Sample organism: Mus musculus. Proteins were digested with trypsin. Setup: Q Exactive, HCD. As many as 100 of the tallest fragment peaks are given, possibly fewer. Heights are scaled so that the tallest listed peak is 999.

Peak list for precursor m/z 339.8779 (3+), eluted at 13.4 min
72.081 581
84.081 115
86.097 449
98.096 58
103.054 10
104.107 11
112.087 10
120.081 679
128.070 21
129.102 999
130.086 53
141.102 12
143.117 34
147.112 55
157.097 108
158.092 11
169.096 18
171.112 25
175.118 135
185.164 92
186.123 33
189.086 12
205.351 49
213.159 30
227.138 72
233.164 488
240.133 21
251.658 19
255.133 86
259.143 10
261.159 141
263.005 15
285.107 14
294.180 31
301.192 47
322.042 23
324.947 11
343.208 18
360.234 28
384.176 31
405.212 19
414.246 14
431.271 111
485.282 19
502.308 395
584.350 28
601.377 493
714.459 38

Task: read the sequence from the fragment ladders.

In neutral form, the 3+ precursor at m/z 339.8779 has a mass of 1016.612 Da.

y series, reading in from the C-terminus, initial value water plus a proton (19.018):
y1 175.118: +156.100 = R
y2 360.234: +185.116 = K(+57.02)
y3 431.271: +71.037 = A
y4 502.308: +71.037 = A
y5 601.377: +99.069 = V
y6 714.459: +113.082 = L/I
Delta (MH+ - last y): 303.16 = perhaps F + R (order unknown)

Result: (303.16 Da)LVAAK[Carbamidomethyl]R, incomplete where a mass is shown. Leu and Ile weigh the same, so both are written L.

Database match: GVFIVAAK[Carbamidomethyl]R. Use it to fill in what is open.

The gap of 303.16 is GVF, calculated 303.158.
Total: 1016.613 Da calculated, 1016.612 Da from the precursor.

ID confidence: 90%
Peak identities: 72.081 (imm(V)) | 86.097 (imm(L/I)) | 112.087 (imm(R-NH3)) | 120.081 (imm(F)) | 129.102 (a2) | 143.117 (int(VA-CO)) | 157.097 (b2) | 158.092 (y1-NH3) | 171.112 (int(VA)) | 175.118 (y1) | 185.164 (int(IV-CO)) | 213.159 (int(IV)) | 233.164 (int(FI-CO)) | 251.658 (y4^2+) | 261.159 (int(FI)) | 301.192 (y5^2+) | 343.208 (y2-NH3) | 360.234 (y2) | 414.246 (y3-NH3) | 431.271 (y3) | 485.282 (y4-NH3) | 502.308 (y4) | 584.350 (y5-NH3) | 601.377 (y5) | 714.459 (y6)